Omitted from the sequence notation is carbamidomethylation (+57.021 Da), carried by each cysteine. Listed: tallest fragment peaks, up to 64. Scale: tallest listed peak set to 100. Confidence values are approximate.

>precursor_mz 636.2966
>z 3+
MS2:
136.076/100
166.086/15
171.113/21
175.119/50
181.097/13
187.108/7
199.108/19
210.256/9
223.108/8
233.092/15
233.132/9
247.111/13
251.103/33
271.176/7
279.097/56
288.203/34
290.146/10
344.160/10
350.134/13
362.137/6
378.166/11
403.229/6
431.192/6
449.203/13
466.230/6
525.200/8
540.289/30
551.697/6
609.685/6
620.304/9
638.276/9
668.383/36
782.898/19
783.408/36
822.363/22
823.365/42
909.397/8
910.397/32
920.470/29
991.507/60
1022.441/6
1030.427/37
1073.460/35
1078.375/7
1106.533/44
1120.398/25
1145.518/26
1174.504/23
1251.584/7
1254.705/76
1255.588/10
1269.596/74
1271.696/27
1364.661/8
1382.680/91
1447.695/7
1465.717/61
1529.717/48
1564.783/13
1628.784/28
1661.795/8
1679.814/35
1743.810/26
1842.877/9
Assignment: YDVM[+15.9949]LYDAHDKHIDR
Estimated confidence: confident
Molecular formula: C83H123N23O27S; Theoretical neutral mass: 1905.8679 Da; Cleavages seen: 14 of 14; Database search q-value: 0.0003; Stretches of unproven order: none
What each peak is:
mz,ion
136.076,Y immonium
1382.680,y11
1269.596,y10
1465.717,y12-CH4SO
991.507,y8
279.097,b2
175.119,y1
1529.717,y12
1106.533,y9
668.383,y5
783.408,y6
1679.814,y14-CH4SO
251.103,a2
540.289,y4
920.470,y7
1628.784,y13
1743.810,y14
1564.783,y13-CH4SO
350.134,internal-YDA
247.111,internal-VM[+15.9949]
378.166,b3
290.146,y2
1364.661,y11-H2O
525.200,b4
1251.584,y10-H2O
362.137,internal-DVM[+15.9949]
403.229,y3

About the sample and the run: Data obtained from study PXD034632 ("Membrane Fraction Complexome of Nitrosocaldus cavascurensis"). The sample was taken from Candidatus Nitrosocaldus cavascurensis. Recorded for this sample: material: cell membrane fraction; medium: freshwater medium with 1 mM ammonium chloride and 1 mM pyruvate; setting: bioreactor batch culture at 68 °C, pH 7.0; extract: n-dodecyl-beta-D-maltoside solubilized membrane proteins, blue-native PAGE gel bands. enzyme=trypsin. Analysis was carried out on Q Exactive HF. These are deconvoluted peaks, so an ion of higher charge, the precursor included, can appear at its 1+ m/z.